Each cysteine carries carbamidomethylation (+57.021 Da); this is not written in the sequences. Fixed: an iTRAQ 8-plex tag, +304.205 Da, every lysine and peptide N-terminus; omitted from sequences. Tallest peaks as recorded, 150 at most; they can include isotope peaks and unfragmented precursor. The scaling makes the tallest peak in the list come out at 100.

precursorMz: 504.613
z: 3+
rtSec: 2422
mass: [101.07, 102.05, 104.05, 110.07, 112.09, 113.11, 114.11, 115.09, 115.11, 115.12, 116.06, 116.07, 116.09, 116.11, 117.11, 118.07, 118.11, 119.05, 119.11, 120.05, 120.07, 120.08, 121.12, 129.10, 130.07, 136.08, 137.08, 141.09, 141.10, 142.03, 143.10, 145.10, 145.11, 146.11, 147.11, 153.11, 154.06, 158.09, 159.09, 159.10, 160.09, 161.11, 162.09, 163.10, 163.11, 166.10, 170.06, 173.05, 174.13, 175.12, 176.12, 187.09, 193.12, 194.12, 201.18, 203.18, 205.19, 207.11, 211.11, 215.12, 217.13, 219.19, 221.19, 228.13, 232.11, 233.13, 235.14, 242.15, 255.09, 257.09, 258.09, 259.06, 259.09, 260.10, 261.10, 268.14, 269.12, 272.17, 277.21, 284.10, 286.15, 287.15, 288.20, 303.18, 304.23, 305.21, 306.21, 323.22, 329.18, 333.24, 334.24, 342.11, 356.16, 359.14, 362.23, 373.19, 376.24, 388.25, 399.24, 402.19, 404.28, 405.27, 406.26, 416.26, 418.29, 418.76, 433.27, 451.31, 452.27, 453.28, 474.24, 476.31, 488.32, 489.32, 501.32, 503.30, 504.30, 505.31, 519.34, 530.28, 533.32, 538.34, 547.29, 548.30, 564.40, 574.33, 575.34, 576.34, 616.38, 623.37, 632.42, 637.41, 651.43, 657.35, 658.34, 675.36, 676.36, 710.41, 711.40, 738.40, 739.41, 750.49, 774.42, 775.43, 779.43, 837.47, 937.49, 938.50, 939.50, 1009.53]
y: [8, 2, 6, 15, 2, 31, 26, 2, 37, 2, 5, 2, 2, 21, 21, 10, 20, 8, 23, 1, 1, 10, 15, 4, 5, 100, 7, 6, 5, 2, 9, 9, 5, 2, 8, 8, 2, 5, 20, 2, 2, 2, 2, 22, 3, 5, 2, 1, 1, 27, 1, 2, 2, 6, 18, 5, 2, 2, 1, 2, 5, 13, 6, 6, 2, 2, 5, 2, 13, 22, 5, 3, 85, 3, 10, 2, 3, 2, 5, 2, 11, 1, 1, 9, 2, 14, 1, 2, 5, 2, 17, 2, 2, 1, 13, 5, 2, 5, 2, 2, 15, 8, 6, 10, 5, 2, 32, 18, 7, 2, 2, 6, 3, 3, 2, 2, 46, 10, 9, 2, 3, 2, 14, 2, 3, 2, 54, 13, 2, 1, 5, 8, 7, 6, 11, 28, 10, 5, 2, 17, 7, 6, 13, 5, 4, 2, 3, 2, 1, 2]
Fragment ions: 175.12 y1 +R, 303.18 y2 +Q, 416.26 y3 +I, 547.29 y4 +M, 675.36 y5 +Q, 774.42 y6 +V, 937.49 y7 +Y, 362.23 b1 +G, 433.27 b2 +A, 575.34 b4 +AA, 738.40 b5 +Y, 837.47 b6 +V, 158.09 y1-NH3, 286.15 y2-NH3, 399.24 y3-NH3, 658.34 y5-NH3, 334.24 a1, 405.27 a2, 476.31 a3, 710.41 a5, 228.13 VQ internal, 242.15 IQ internal, 260.10 QM internal, 373.19 QMI internal, 101.07 immonium Q, 104.05 immonium M, 112.09 immonium R-NH3, 136.08 immonium Y, 305.21 tag ion, 113.11 tag reporter, 114.11 tag reporter, 115.11 tag reporter, 115.12 tag reporter, 116.11 tag reporter, 117.11 tag reporter, 118.11 tag reporter, 119.11 tag reporter, 121.12 tag reporter, 137.08 immonium Y+i, 176.12 y1+i, 287.15 y2-NH3+i, 548.30 y4+i, 576.34 b4+i, 676.36 y5+i, 739.41 b5+i, 938.50 y7+i, 939.50 y7+2i
Likeliest peptide: GAAAYVQMIQR
Confidence: very high, 99%
Modified residues: only the fixed ones
Chemical formula: C59[13C]7H110N19[15N]O18S
Residues the ladder does not order: none

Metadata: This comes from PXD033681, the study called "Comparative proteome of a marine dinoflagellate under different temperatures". The analysed material came from Prorocentrum donghaiense. The study asks how temperature changes the proteome of the marine dinoflagellate Prorocentrum donghaiense. Cultures were acclimated semi-continuously at 19, 22, 25 and 28 °C, and two biological replicates per temperature were combined in one iTRAQ 8-plex set that was fractionated before LC-MS/MS. The proteins had been digested by trypsin. Spectra from Q Exactive, fragmentation method HCD.